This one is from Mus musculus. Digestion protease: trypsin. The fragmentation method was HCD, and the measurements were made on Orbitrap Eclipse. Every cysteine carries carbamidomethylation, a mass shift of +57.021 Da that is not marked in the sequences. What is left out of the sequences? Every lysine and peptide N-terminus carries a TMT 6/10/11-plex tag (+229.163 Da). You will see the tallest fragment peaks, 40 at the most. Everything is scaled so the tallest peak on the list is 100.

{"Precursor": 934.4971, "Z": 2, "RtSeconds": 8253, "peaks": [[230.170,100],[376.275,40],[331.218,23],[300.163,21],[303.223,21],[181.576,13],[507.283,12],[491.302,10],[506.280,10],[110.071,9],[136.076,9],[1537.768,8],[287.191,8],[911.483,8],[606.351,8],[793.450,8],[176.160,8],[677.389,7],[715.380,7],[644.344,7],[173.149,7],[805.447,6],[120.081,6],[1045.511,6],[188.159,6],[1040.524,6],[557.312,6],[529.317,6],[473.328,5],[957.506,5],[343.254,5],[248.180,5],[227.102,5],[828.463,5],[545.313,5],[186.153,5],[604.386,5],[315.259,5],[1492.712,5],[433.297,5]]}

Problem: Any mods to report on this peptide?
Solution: None.

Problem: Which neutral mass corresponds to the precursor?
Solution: 1866.980 Da, from (m/z − 1.00728) × 2.

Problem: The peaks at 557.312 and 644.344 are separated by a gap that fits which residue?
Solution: The spacing comes out at 87.032. That corresponds to serine (S), residue mass 87.032.

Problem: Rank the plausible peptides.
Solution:
#1 TPESALECFLDK, probability 99%

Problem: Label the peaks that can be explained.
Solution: tag ion at 230.170, y1 at 376.275, b1 at 331.218, a1 at 303.223, y2 at 491.302, y11 at 1537.768, y5 at 911.483, b5 at 715.380, b4 at 644.344, immonium F at 120.081, y6 at 1040.524, b3 at 557.312, a3 at 529.317, b7 at 957.506, b6 at 828.463, y3 at 604.386, b11 at 1492.712

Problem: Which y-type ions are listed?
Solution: y1, y2, y3, y5, y6 and y11.